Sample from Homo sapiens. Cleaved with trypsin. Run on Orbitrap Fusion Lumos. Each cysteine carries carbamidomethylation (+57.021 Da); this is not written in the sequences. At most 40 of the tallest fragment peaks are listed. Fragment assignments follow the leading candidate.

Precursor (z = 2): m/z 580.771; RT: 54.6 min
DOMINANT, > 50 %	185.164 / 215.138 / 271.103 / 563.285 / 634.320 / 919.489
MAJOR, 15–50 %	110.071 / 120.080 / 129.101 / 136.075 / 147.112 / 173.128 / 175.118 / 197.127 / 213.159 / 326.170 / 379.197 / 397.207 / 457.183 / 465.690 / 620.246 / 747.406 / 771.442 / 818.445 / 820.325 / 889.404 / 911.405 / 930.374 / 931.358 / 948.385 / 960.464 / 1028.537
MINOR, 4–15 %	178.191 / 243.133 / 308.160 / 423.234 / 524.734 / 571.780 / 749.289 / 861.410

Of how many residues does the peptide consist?
It has 9 residues.

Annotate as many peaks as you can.
  271.10 y2+
  457.18 y3+
  620.25 y4+
  749.29 y5+
  820.33 y6+
  948.39 y7+
  213.16 b2+
  930.37 y7-H2O+
  931.36 y7-NH3+
  465.69 y7-H2O++
  185.16 a2+
  110.07 immonium H
  136.08 immonium Y

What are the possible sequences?
LVQAEYWHD
Confidence in the match: 99%

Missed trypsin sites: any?
Zero missed sites.

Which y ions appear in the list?
y2, y3, y4, y5, y6 and y7.